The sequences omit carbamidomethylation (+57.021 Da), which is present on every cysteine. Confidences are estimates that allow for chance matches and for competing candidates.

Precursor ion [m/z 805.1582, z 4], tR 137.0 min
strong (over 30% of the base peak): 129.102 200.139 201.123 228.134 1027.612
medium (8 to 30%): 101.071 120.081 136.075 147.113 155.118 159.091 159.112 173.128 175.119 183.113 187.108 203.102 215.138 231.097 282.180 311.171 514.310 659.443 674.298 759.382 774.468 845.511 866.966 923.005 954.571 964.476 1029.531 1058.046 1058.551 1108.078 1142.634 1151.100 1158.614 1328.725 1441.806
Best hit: NLTEDNSQNQDLIAKMEEQGLADASLLKK as its M+1 isotope (low)
Measured neutral mass: 3216.604 Da (M+1 peak)
Peak identities:
200.139  a2
129.102  y1-H2O
228.134  b2
845.511  y8
147.113  y1
101.071  immonium Q
923.005  y17++
774.468  y7
659.443  y6
311.171  b3-H2O
Looks chimeric with: ISVGSDSDLVIWDPDAVKIVSAK (3+, m/z 805.43): b2 201.123, y10 1027.612, y11 1142.634, y12 1328.725, y13 1441.806

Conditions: Material from Homo sapiens was analysed. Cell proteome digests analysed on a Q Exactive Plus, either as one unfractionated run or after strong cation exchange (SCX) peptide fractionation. Sample conditions: method: strong cation exchange fractionation; extract: strong cation exchange peptide fraction; fraction: SCX fraction 4. Digestion: trypsin. Ion dissociation was performed by HCD.